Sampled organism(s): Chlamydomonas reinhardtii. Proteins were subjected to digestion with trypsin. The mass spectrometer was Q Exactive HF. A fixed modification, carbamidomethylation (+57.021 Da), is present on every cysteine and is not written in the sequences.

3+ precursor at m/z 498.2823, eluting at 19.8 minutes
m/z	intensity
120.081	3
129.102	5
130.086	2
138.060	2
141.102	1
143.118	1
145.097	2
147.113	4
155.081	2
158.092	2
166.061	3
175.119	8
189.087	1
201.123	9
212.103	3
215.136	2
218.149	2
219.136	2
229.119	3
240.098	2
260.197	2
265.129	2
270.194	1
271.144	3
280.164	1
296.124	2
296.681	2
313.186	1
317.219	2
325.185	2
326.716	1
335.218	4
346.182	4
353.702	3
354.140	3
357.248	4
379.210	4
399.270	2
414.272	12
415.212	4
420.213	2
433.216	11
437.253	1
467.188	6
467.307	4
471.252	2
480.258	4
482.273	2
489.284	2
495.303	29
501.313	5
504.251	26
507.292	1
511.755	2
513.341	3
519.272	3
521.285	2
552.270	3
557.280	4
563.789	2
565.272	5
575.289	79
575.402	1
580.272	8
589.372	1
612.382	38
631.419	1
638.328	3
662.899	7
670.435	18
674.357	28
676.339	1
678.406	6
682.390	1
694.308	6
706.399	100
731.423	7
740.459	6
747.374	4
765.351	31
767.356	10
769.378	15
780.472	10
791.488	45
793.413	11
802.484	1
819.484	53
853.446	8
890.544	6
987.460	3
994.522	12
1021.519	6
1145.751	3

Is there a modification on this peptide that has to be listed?
No, none to report.

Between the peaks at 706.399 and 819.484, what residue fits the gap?
The two peaks differ by 113.085; this matches leucine or isoleucine (L/I), residue mass 113.084.

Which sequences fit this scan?
RIPGAPNLVAASGGGR (near certain, 99%)

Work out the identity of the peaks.
mz,ion
175.119,y1+
346.182,y4+
433.216,y5+
504.251,y6+
575.289,y7+
674.357,y8+
270.194,b2+
495.303,b5+
296.681,b6++
706.399,b7+
353.702,b7++
819.484,b8+
158.092,y1-NH3+
557.280,y7-H2O+
467.307,a5+
678.406,a7+
791.488,a8+
155.081,internal PG
212.103,internal PN
325.185,internal PNL

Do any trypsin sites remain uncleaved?
The missed-cleavage count is 1, with no cut after R1.

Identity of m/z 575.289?
m/z 575.289 corresponds to y7+, i.e. the last 7 residues (AASGGGR), charge 1+.

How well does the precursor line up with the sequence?
Error -1.3 ppm vs. calculated m/z 498.2829.